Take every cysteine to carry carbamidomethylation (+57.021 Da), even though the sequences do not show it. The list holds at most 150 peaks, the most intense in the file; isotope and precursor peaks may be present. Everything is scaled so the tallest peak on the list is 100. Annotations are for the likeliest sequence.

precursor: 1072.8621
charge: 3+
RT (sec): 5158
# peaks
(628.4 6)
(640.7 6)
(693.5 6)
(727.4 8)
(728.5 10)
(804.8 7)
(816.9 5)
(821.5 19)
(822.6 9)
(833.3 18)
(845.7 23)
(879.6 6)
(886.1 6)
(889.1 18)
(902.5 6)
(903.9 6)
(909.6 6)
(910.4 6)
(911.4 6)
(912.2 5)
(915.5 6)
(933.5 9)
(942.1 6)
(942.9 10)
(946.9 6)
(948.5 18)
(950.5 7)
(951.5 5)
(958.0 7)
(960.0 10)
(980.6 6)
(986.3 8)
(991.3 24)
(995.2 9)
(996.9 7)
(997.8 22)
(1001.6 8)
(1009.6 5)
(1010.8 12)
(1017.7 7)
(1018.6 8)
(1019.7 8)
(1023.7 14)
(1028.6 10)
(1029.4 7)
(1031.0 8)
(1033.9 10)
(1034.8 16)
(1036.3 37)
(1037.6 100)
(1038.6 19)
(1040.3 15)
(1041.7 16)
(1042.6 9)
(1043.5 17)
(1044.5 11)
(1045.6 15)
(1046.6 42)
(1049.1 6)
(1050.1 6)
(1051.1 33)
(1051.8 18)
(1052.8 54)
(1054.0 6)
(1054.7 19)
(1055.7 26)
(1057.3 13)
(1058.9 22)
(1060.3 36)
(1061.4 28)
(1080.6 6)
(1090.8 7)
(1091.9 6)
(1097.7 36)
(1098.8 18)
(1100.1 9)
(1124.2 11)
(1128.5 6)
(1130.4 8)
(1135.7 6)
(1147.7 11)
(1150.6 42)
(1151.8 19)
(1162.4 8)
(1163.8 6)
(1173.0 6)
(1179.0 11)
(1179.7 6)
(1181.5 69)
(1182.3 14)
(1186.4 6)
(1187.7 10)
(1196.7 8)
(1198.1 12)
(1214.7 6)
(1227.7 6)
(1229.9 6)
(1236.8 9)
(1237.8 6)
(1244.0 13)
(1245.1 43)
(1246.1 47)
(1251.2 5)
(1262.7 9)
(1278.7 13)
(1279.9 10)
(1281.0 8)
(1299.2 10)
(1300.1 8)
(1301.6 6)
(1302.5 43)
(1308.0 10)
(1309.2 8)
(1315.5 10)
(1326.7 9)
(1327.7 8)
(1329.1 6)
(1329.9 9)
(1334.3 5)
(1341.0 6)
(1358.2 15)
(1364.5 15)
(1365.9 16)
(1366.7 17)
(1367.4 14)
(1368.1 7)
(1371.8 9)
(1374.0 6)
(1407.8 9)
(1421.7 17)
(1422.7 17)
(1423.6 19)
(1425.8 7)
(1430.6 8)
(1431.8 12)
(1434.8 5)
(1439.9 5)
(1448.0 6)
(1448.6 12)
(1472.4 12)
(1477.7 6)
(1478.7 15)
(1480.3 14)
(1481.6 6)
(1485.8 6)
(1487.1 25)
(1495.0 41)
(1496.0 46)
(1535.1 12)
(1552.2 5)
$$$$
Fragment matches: 693.5 is y5 | 727.4 is b6 | 821.5 is y6 | 822.6 is y6 isotope | 833.3 is y14++ | 933.5 is y7-NH3 | 950.5 is y7 | 1018.6 is b8 | 1037.6 is y8 | 1038.6 is y8 isotope | 1100.1 is y18++ | 1147.7 is b9 | 1150.6 is y9 | 1181.5 is y19++ | 1246.1 is y20++ | 1262.7 is b21++ | 1278.7 is y10 | 1279.9 is y10 isotope | 1302.5 is y21++ | 1366.7 is y22++ | 1407.8 is y11 | 1495.0 is y12 or y24++
Match: VQEQELKYEFEQ[Deamidated]GLSEKLSEQELEFR
How sure: 25%
Runners-up: VQEQELKYEFEQGLSEKLSEQELEFR with an M+1 precursor (prob. 10%); VQEQELKYEFEQGLSEKLSEQ[Deamidated]ELEFR (prob. 5%)
Neutral mass: 3215.564 Da

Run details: The sample was sourced from Mus musculus. Proteolysis: trypsin. Fragmentation by CID; spectra measured on LTQ Orbitrap Elite. Fragment m/z values are accurate only to about 0.5.